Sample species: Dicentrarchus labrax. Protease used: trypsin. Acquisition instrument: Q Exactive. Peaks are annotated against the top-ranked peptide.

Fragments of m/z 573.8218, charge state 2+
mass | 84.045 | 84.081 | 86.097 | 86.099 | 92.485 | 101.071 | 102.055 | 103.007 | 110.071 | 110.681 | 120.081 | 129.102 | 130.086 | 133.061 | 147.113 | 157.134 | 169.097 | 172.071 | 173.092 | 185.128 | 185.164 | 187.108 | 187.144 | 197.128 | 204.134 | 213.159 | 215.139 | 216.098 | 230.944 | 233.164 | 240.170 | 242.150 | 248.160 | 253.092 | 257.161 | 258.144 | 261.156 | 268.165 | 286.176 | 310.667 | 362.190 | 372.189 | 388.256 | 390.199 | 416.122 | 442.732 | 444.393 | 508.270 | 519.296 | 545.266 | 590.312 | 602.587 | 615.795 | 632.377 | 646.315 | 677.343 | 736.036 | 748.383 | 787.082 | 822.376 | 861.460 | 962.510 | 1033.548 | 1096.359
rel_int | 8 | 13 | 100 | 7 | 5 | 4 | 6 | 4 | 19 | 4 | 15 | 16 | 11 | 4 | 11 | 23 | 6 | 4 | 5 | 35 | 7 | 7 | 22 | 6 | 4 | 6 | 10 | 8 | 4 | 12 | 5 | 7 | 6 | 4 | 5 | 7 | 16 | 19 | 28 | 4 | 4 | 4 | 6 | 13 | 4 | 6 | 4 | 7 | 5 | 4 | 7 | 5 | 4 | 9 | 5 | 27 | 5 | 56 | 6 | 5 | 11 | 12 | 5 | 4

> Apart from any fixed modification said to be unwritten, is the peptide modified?
None.

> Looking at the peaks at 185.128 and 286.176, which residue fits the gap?
The observed gap, 101.048, agrees with the residue mass of threonine (T), 101.048.

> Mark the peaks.
147.113 (y1) | 204.134 (y2) | 261.156 (y3) | 390.199 (y4) | 590.312 (y6) | 677.343 (y7) | 748.383 (y8) | 861.460 (y9) | 962.510 (y10) | 1033.548 (y11) | 185.128 (b2) | 286.176 (b3) | 129.102 (y1-H2O) | 130.086 (y1-NH3) | 187.108 (y2-NH3) | 372.189 (y4-H2O) | 508.270 (y11-H2O^2+) | 268.165 (b3-H2O) | 157.134 (a2) | 173.092 (internal AT) | 187.144 (internal TL-CO) | 197.128 (internal TL-H2O) | 215.139 (internal TL) | 84.045 (imm(E-H2O)) | 84.081 (imm(K-NH3)) | 86.097 (imm(L/I)) | 102.055 (imm(E))

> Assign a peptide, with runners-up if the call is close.
IATLASSLEGGK (prob. 99%)

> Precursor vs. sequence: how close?
m/z calculated: 573.8219. Resulting error: -0.1 ppm.

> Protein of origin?
Sodium/potassium-transporting ATPase subunit alpha (A0A0H4U807), residues 272 to 283.

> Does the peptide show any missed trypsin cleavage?
No.

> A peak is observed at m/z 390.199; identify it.
Peak at m/z 390.199, assigned y4: the last 4 residues (EGGK), charge 1+.